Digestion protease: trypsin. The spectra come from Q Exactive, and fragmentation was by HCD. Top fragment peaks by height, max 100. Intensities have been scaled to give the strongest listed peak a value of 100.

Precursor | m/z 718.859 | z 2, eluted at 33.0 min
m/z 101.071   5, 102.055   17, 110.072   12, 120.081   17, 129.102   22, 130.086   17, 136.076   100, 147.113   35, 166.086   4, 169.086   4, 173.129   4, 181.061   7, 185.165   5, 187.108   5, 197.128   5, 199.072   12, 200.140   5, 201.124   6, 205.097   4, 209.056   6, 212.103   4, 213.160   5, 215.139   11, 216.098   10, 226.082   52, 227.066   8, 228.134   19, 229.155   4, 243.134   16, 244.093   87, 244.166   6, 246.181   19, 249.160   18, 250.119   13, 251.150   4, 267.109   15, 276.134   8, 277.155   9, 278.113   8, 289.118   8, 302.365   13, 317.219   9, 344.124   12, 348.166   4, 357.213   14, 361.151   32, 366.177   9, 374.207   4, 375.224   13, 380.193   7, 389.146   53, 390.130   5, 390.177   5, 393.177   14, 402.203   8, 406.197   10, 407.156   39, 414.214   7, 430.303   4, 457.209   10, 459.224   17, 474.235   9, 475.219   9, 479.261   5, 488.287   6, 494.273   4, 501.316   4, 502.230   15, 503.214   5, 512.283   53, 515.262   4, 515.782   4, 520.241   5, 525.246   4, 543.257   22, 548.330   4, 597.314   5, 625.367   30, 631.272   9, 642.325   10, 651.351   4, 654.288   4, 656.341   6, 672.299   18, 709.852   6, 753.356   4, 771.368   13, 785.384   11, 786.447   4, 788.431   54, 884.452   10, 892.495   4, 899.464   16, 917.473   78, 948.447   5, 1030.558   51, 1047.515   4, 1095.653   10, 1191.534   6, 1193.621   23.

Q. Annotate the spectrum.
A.
mz,ion
147.113,y1 +K
246.181,y2 +V
375.224,y3 +E
512.283,y4 +H
625.367,y5 +L
788.431,y6 +Y
917.473,y7 +E
1030.558,y8 +L
515.782,y8++
1193.621,y9 +Y
597.314,y9++
244.093,b2 +EN
407.156,b3 +Y
520.241,b4 +L
1191.534,b9
129.102,y1-H2O
130.086,y1-NH3
229.155,y2-NH3
357.213,y3-H2O
494.273,y4-H2O
899.464,y7-H2O
226.082,b2-H2O
227.066,b2-NH3
389.146,b3-H2O
390.130,b3-NH3
502.230,b4-H2O
503.214,b4-NH3
631.272,b5-H2O
102.055,a1
216.098,a2
709.852,precursor-H2O++
215.139,int(LE-CO)
243.134,int(LE)
249.160,int(YL-CO)
250.119,int(NY-CO)
251.150,int(LH)
267.109,int(HE)
277.155,int(YL)
278.113,int(NY)
348.166,int(HEV-H2O)
366.177,int(HEV)
380.193,int(LHE)
406.197,int(YLE)
414.214,int(YLH)
479.261,int(LHEV)
543.257,int(EYLH)
110.072,immonium H
136.076,immonium Y

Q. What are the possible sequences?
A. {"ENYLEYLHEVK": "very strong"}

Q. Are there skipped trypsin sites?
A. Zero missed sites.

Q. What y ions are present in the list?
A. y1, y2, y3, y4, y5, y6, y7, y8 and y9.